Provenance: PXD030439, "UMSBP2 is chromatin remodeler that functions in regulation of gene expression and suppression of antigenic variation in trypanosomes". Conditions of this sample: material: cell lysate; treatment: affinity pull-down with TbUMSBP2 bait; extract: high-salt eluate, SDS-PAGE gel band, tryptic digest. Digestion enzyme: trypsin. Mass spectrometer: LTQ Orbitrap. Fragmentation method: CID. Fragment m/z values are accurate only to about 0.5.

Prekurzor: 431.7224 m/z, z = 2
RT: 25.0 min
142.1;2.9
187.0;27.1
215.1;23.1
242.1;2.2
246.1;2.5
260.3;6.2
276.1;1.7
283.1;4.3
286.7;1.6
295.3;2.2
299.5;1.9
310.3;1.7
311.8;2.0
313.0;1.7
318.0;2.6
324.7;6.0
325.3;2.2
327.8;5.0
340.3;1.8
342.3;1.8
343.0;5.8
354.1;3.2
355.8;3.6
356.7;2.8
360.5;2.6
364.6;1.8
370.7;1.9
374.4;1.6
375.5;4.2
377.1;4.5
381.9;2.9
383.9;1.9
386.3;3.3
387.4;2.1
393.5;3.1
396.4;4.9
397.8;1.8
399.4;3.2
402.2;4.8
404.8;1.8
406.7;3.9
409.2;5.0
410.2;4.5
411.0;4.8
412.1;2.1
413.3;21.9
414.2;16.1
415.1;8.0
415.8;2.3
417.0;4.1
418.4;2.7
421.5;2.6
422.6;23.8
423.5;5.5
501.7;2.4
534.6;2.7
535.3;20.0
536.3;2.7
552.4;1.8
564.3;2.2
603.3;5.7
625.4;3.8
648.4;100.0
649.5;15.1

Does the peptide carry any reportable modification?
Yes, it is modified: carbamidomethylation on C4.

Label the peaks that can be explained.
260.3 (y2); 535.3 (y4); 648.4 (y5); 215.1 (b2); 603.3 (b5); 187.0 (a2); 422.6 (parent-H2O++); 536.3 (y4 M+1); 649.5 (y5 M+1)

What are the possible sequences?
DVLC[+57.0215]DIK
Chance of being right: 98%

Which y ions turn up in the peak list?
y2, y4 and y5.

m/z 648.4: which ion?
m/z: 648.4 | Ion: y5 | Description: the last 5 residues (LCDIK), charge 1+

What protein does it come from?
META domain containing protein (Tb05.3C6.230, Q582E3), residues 110 to 116.

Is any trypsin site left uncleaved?
The peptide contains none.